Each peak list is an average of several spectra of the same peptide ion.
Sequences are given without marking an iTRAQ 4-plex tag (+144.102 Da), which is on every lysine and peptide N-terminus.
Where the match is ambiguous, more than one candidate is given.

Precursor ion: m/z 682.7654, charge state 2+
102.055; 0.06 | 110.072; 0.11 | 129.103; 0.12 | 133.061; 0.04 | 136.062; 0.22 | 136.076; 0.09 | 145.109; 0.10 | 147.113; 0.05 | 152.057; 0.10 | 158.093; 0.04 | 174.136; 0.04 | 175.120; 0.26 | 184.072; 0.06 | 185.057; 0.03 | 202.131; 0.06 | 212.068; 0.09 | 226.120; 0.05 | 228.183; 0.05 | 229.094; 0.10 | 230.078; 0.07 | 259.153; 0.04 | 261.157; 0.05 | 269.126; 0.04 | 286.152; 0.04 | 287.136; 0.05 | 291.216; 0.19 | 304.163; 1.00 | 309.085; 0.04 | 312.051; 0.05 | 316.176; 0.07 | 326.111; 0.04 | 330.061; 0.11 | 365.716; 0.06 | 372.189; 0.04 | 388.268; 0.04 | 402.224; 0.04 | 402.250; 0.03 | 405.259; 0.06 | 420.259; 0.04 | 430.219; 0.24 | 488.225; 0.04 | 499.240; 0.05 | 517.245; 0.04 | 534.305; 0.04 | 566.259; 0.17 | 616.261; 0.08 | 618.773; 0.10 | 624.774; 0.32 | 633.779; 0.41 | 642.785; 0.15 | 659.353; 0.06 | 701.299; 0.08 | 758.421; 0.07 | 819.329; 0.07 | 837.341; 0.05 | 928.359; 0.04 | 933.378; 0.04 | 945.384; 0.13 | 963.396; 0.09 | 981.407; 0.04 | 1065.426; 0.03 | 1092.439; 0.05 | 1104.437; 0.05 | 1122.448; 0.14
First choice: GNNSS(+79.97)DFDER
Match confidence: moderate
Alternatives: GNNS(+79.97)SDFDER (very weak)
Fragment assignments for the leading candidate: y1 = 175.120; y2 = 304.163; y4 = 566.259; b1 = 202.131; b2 = 316.176; b3 = 430.219; y1-NH3 = 158.093; y2-H2O = 286.152; y2-NH3 = 287.136; y7-H3PO4 = 837.341; y9-H3PO4 = 1065.426; b4-H2O = 499.240; b6-H3PO4 = 701.299; b8-H3PO4 = 963.396; b9-H3PO4 = 1092.439; a1 = 174.136; a3 = 402.224; p-H3PO4++ = 633.779; internal-NN = 229.094; E immonium = 102.055; cleaved tag = 145.109

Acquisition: The origin of the sample is Plasmodium falciparum. MS/MS fragmentation: HCD.